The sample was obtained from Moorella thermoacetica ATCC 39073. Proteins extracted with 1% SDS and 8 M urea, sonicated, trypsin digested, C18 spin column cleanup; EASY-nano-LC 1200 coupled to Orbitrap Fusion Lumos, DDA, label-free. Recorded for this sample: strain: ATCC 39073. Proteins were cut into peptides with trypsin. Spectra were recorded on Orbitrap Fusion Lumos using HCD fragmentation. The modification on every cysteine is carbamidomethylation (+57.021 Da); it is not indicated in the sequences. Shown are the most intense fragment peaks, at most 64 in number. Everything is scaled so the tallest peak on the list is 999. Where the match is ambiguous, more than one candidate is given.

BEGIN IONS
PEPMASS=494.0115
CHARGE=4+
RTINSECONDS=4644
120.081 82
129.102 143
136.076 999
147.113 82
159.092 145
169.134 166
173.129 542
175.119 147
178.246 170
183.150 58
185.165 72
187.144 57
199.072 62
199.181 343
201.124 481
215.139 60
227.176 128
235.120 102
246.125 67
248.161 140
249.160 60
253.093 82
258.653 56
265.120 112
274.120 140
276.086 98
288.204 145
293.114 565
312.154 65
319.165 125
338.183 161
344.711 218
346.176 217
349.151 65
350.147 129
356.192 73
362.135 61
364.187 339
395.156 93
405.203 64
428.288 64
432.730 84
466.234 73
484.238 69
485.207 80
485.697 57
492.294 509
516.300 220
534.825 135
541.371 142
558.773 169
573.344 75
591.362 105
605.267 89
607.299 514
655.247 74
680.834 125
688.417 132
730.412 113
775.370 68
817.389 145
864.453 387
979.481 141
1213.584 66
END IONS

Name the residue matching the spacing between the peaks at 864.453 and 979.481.
gap=115.028; residue=aspartate (D); residue mass=115.027

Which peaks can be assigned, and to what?
120.081 (imm. F); 159.092 (imm. W); 175.119 (y1); 199.181 (a2); 227.176 (b2); 258.653 (y4²⁺); 350.147 (internal PHD); 405.203 (y10³⁺); 432.730 (y7²⁺); 516.300 (y4); 558.773 (y9²⁺); 607.299 (y10²⁺); 680.834 (y11²⁺); 817.389 (y13²⁺); 864.453 (y7); 979.481 (y8); 1213.584 (y10)

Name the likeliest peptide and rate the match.
ILISWFPHDPNHPIMR
Certainty: very strong

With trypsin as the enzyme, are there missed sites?
No, none.

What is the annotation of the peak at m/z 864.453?
m/z 864.453 = y7; the last 7 residues (PNHPIMR), charge 1+.

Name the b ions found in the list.
b2.

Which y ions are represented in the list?
y1, y4, y7, y8, y9, y10, y11 and y13.